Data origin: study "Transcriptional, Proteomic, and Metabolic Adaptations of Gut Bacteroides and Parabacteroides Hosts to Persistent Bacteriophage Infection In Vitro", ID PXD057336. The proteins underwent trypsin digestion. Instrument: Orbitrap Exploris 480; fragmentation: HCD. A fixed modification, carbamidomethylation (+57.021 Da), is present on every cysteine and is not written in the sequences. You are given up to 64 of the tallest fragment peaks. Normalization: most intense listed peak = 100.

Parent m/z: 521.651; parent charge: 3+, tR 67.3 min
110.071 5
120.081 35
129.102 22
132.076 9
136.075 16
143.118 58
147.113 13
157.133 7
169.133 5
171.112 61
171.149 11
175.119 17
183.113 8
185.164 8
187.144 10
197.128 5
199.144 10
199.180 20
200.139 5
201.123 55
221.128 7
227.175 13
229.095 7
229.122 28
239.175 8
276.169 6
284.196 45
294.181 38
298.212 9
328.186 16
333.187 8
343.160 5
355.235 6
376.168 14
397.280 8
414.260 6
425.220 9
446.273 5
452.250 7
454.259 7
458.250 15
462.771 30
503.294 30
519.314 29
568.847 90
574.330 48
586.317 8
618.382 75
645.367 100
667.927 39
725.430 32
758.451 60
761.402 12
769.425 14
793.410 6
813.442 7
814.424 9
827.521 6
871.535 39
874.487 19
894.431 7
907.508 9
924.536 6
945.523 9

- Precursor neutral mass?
  1561.931 Da, calculated as (m/z − 1.00728) × 3.

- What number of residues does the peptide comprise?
  14 residues long.

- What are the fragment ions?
  175.119 y(1)+ | 924.536 y(8)+ | 462.771 y(8)++ | 519.314 y(9)++ | 568.847 y(10)++ | 618.382 y(11)++ | 725.430 y(13)++ | 328.186 b(3)+ | 907.508 y(8)-NH3+ | 454.259 y(8)-NH3++ | 201.123 a(2)+ | 298.212 internal VVV

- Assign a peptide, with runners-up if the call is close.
  LDVVVIPTNRPIAR
Certainty: 0.99

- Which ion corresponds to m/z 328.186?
  mz=328.186; ion=b(3)+; description=the first 3 residues (LDV), charge 1+

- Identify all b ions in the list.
  b3.

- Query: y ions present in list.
  y1, y8, y9, y10, y11 and y13.

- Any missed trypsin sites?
  No.